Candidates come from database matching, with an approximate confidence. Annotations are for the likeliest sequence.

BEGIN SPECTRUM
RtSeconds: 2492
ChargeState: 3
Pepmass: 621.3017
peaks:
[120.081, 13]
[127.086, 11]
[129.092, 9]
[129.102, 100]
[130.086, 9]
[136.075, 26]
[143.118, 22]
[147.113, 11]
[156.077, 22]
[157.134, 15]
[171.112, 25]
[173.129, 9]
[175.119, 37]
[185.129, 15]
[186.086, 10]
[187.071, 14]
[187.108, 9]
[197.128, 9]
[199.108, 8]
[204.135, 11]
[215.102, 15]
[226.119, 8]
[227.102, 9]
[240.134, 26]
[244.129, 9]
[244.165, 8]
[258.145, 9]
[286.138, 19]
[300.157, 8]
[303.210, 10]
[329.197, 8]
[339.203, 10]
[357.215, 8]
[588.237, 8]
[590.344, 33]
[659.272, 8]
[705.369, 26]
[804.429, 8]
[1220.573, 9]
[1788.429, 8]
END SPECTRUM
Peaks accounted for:
175.12 → y1
240.13 → b2-H2O
258.15 → b2
286.14 → int VDA
303.21 → y2
339.20 → b3-H2O
357.22 → b3
590.34 → y5
705.37 → y6
804.43 → y7
1220.57 → y11
Potential peptides: {"EKVDAVDGEDVDGMVKR": "99%"}
Elemental formula: C76H128N22O30S
Theoretical neutral mass: 1860.8887 Da
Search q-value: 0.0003
Order not fixed by the main ion series: E1-K2, D4-V6, D7-D10, G13-V15

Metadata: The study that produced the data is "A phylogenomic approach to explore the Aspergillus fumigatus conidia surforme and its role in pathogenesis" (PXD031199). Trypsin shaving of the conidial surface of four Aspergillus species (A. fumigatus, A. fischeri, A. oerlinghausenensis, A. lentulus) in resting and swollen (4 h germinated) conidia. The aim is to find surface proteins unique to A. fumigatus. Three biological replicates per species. Enzyme: trypsin. Spectrometer: Q Exactive HF.